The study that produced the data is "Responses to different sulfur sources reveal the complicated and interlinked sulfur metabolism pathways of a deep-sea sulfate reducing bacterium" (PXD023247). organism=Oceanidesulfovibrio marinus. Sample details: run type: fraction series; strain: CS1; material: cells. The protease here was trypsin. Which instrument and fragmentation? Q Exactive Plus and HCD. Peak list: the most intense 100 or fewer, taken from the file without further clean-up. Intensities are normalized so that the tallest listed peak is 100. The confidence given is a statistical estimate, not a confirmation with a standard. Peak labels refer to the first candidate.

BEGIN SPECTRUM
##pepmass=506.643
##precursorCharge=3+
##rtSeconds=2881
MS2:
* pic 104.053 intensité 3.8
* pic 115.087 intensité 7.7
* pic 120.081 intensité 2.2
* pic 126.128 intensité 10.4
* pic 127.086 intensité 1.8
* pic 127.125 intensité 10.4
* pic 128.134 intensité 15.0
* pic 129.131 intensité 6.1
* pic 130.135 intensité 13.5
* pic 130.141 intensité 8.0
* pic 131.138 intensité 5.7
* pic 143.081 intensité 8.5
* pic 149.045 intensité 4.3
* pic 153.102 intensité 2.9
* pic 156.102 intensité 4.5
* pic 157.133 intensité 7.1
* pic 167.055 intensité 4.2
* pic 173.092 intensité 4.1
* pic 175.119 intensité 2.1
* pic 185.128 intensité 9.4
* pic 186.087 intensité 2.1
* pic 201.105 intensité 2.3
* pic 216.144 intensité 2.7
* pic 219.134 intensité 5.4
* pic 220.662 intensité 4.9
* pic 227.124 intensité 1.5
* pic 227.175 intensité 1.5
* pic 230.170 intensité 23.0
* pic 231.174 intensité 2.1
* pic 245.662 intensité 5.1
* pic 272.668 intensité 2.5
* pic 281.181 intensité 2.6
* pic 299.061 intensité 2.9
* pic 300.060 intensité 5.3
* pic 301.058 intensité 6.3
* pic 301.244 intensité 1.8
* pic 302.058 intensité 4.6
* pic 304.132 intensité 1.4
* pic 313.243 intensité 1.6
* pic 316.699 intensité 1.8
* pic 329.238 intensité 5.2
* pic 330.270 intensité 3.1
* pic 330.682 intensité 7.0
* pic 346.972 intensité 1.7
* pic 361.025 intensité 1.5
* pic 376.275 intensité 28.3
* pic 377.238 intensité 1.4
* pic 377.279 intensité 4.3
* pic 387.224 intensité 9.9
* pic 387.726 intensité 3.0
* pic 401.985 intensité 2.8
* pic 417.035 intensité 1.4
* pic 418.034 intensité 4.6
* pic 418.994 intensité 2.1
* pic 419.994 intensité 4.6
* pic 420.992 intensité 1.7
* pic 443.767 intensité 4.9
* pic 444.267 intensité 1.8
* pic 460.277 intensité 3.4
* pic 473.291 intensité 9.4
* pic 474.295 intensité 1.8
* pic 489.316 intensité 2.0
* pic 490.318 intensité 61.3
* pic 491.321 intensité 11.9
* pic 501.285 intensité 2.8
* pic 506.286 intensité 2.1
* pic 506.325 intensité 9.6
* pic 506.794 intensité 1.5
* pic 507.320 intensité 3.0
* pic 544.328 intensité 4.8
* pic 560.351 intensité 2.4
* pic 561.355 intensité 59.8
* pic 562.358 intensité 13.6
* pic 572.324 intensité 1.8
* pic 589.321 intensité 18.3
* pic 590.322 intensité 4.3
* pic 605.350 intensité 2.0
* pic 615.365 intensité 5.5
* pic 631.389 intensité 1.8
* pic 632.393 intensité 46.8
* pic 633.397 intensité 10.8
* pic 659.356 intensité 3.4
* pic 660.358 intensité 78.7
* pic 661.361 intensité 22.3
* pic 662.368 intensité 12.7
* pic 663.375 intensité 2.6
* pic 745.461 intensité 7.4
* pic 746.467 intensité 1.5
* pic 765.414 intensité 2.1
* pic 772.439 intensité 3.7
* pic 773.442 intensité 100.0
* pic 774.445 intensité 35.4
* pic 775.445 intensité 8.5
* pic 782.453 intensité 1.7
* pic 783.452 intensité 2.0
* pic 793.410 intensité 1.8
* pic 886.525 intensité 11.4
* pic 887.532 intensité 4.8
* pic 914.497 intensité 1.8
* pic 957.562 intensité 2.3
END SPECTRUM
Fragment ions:
y1 +K(+229.16) 376.275
y2 +N 490.318
y2^2 245.662
y3 +A 561.355
y3^2 281.181
y4 +A 632.393
y4^2 316.699
b1 +(+229.16)-V 329.238
b2 +M 460.277
b3 +E 589.321
b4 +A 660.358
b5 +L 773.442
b6 +L 886.525
b7 +A 957.562
y2-17 473.291
y3-17 544.328
y3-17^2 272.668
y4-17 615.365
a1 301.244
int. AA-28 115.087
int. AA 143.081
int. AL-28 157.133
int. AL 185.128
int. AN 186.087
int. LL 227.175
imm(M) 104.053
cleaved tag 230.170
reporter ion 126.128
reporter ion 127.125
reporter ion 128.134
reporter ion 129.131
reporter ion 130.135
reporter ion 130.141
reporter ion 131.138
cleaved tag iso1 231.174
y1 iso1 377.279
y2-17 iso1 474.295
y2 iso1 491.321
y3 iso1 562.358
b3 iso1 590.322
y4 iso1 633.397
b4 iso1 661.361
b4 iso2 662.368
b4 iso3 663.375
b5 iso1 774.445
b5 iso2 775.445
b6 iso1 887.532
Proposed peptide: (+229.16)-VMEALLAANK(+229.16)
Conf.: near certain
Modifications: a TMT 6/10/11-plex tag on the N-terminus and a TMT 6/10/11-plex tag on K10; Theoretical neutral mass: 1516.9053 Da; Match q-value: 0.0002; Source protein: Threonine aldolase (DQK91_20705, A0A6P1ZE43); Position in protein: 16-25; Taxon: Oceanidesulfovibrio marinus; Order taken from the database: none